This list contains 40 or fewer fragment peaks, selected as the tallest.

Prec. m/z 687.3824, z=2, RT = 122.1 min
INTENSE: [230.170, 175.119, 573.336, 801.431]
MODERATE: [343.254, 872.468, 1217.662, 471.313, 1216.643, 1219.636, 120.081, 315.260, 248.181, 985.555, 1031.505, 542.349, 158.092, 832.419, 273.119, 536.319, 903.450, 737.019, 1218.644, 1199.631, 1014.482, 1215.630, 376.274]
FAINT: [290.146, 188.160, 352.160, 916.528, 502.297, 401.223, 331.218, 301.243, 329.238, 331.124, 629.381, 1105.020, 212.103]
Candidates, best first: {"[+229.1629]-LQASGDALVDR": "near certain"}
Molecular formula: C55[13C]4H101N16[15N]O20; Theoretical neutral mass: 1372.7513 Da; Precursor mass error: -0.8 ppm; Explained intensity: 70%; Bonds covered: 9 of 10; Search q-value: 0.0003; Source protein: Collectin-12 (COLEC12, Q5KU26); Precursor neutral mass: 1372.750 Da
Labelled peaks: 175.119 (y1+ +R), 290.146 (y2+ +D), 502.297 (y4+ +LV), 573.336 (y5+ +A), 832.419 (y8+ +SGD), 903.450 (y9+ +A), 1031.505 (y10+ +Q), 343.254 (b1+ +[+229.1629]-L), 471.313 (b2+ +Q), 542.349 (b3+ +A), 629.381 (b4+ +S), 801.431 (b6+ +GD), 872.468 (b7+ +A), 985.555 (b8+ +L), 158.092 (y1-NH3+), 273.119 (y2-NH3+), 1014.482 (y10-NH3+), 315.260 (a1+), 331.124 (ASGD internal), 230.170 (tag ion)

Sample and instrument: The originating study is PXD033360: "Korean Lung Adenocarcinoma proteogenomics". Species sampled: Homo sapiens. The sample: material: lung tissue; clinical group: never-smoker lung adenocarcinoma without EGFR or ALK alteration; extract: tryptic peptides, high-pH reversed-phase fraction, global proteome; fraction: 8. The peptides result from digestion with trypsin. Instrument: Q Exactive (fragmentation by HCD).